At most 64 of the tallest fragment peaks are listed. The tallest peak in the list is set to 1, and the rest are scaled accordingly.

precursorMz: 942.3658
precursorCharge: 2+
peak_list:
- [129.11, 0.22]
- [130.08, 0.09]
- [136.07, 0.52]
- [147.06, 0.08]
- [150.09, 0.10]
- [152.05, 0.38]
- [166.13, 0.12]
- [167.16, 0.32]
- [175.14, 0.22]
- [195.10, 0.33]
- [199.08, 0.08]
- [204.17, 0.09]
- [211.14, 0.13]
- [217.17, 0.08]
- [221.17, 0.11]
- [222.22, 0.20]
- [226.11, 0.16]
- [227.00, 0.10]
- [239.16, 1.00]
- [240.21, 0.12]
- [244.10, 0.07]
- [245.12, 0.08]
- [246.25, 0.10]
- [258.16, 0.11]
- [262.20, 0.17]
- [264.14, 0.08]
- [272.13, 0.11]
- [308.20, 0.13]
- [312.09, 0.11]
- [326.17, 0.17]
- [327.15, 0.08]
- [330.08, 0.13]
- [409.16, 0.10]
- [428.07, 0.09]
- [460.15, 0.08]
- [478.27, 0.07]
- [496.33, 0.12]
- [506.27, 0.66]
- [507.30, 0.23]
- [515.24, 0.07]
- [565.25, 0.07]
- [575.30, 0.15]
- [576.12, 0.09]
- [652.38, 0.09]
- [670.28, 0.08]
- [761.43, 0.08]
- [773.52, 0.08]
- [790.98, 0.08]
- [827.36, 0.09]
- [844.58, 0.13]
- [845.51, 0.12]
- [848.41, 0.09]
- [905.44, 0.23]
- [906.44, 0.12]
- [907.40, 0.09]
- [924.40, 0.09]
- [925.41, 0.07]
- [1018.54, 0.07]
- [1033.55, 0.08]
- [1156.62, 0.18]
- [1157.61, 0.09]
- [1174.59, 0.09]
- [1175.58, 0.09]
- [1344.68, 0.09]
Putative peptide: THSTS[Phospho]SSIGSGES[Phospho]PFSR
Confidence: 30%
Other candidates: THSTSSS[Phospho]IGSGES[Phospho]PFSR (prob. 25%); THST[Phospho]SSSIGSGES[Phospho]PFSR (prob. 20%); THSTSS[Phospho]SIGSGES[Phospho]PFSR (prob. 15%)
The doubt is over which residue is modified.
Protein: Protein NDRG3 (Ndrg3, Q9QYF9)
Organism: Mus musculus
Observed mass: 1882.717 Da
Annotation (top candidate):
* 239.16 = b2
* 506.27 = y4
* 507.30 = y4 iso1
* 905.44 = y9-H3PO4
* 175.14 = y1
* 326.17 = b3
* 262.20 = y2
* 575.30 = y5-H3PO4
* 308.20 = b3-H2O
* 211.14 = a2
* 906.44 = y9-H3PO4 iso1
* 496.33 = b5-H3PO4
* 221.17 = b2-H2O
* 409.16 = b4-H2O or y3
* 848.41 = y8-H3PO4
* 761.43 = y7-H3PO4
* 670.28 = b7-H3PO4
* 245.12 = y2-NH3
* 244.10 = y2-H2O
* 1018.54 = y10-H3PO4

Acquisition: organism=Mus musculus. The instrument used was Orbitrap Fusion Lumos. MS2 resolution: low (0.5 m/z tolerance).